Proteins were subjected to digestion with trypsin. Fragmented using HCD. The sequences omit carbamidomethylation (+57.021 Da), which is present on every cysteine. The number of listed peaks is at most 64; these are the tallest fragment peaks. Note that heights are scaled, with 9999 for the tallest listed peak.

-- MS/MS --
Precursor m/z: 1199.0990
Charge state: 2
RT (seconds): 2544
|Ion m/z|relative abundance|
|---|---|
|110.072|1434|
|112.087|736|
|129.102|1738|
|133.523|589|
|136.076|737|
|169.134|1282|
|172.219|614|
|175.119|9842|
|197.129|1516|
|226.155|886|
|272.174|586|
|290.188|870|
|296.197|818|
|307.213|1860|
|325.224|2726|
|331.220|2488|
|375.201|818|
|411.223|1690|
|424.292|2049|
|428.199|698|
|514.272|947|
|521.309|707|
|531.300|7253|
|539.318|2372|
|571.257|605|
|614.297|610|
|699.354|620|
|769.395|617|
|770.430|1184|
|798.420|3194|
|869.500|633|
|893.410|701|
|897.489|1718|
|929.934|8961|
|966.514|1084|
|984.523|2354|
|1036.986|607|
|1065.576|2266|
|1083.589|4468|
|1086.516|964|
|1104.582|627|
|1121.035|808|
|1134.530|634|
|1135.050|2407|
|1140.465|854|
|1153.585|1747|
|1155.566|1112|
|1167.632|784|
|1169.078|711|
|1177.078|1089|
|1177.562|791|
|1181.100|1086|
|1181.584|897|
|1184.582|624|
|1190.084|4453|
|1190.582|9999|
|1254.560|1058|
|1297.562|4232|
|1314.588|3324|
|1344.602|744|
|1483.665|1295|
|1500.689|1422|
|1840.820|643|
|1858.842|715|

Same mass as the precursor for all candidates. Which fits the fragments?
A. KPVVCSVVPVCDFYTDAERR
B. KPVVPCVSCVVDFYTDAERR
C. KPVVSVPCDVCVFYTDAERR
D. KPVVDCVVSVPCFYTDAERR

D fits best. The counts of b and y ions that match are 11 for A, 9 for B, 9 for C and 18 for D.

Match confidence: 0.99
Fragment matches: imm. R-NH3 112.087 | imm. Y 136.076 | internal PV-CO 169.134 | y1 175.119 | internal PV 197.129 | b2 226.155 | internal PVV 296.197 | b3-H2O 307.213 | b3 325.224 | y2 331.220 | internal PVVD 411.223 | b4 424.292 | y4-NH3 514.272 | b5-H2O 521.309 | y4 531.300 | b5 539.318 | internal PVVDC 571.257 | b6 699.354 | a7 770.430 | b7 798.420 | y7-NH3 893.410 | b8 897.489 | y15 2+ 929.934 | b9-H2O 966.514 | b9 984.523 | y17 2+ 1036.986 | b10-H2O 1065.576 | b10 1083.589 | y18 2+ 1086.516 | y19 2+ 1135.050 | parent-H2O 2+ 1190.084 | parent-NH3 2+ 1190.582 | y10-NH3 1297.562 | y10 1314.588 | y12-NH3 1483.665 | y12 1500.689